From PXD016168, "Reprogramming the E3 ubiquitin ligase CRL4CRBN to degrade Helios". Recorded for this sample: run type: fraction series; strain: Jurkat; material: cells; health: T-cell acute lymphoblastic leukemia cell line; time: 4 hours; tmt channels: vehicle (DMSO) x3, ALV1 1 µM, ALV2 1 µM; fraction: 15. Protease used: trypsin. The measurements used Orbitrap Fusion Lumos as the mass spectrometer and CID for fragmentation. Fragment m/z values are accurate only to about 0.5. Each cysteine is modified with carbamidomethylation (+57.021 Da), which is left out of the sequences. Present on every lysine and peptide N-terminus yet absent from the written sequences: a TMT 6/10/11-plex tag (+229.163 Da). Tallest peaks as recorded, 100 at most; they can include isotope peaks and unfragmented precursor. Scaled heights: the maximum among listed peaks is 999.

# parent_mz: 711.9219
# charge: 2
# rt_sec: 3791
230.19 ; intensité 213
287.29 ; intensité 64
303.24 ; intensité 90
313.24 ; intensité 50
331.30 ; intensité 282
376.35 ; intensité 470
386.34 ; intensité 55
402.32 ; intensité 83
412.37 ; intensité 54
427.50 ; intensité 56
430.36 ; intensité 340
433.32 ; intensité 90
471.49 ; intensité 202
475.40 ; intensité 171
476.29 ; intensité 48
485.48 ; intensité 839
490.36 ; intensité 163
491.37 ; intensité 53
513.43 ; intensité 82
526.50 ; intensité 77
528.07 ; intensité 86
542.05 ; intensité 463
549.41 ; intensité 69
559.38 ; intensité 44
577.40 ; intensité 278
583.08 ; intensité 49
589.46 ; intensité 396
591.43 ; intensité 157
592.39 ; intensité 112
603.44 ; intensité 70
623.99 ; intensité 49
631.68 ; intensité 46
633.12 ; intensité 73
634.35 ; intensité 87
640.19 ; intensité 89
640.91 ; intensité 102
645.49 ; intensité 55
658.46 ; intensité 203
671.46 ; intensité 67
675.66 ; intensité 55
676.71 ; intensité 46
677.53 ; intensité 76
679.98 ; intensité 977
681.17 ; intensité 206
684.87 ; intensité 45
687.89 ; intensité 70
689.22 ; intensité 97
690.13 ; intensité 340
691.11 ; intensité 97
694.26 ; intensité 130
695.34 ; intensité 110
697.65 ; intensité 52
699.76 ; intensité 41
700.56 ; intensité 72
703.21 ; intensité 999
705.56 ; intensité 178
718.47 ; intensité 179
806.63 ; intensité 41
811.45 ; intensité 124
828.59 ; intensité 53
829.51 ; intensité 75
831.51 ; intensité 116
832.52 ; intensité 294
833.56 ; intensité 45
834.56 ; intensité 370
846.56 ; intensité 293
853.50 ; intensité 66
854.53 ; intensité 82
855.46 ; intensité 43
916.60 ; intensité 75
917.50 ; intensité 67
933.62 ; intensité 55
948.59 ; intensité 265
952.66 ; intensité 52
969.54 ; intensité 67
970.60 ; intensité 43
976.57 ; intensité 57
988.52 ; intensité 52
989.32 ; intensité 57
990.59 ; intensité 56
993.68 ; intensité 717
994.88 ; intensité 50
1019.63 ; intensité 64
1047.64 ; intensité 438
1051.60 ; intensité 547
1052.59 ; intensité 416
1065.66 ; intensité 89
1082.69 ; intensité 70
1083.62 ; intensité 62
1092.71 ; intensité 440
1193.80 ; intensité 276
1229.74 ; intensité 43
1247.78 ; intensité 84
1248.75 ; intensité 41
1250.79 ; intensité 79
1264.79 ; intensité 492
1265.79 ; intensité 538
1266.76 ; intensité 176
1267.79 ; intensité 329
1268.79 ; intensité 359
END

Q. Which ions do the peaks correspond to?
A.
a1+	303.24
b1+	331.30
y1+	376.35
a2+	402.32
b2-H2O+	412.37
b2+	430.36
y2+	475.40
y2+ isotope	476.29
a3+	549.41
b3-H2O+	559.38
b3+	577.40
y3+	589.46
a4+	677.53
y4-H2O+	700.56
p-H2O++	703.21
b4+	705.56
y4+	718.47
y5-H2O+	828.59
y5-NH3+	829.51
b5+	834.56
y5+	846.56
b6+	948.59
y6-NH3+	976.57
y6+	993.68
y6+ isotope	994.88
a7+	1019.63
b7+	1047.64
y7+	1092.71

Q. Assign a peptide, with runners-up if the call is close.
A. TVFQENVK (secure)

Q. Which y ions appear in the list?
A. y1, y2, y3, y4, y5, y6 and y7.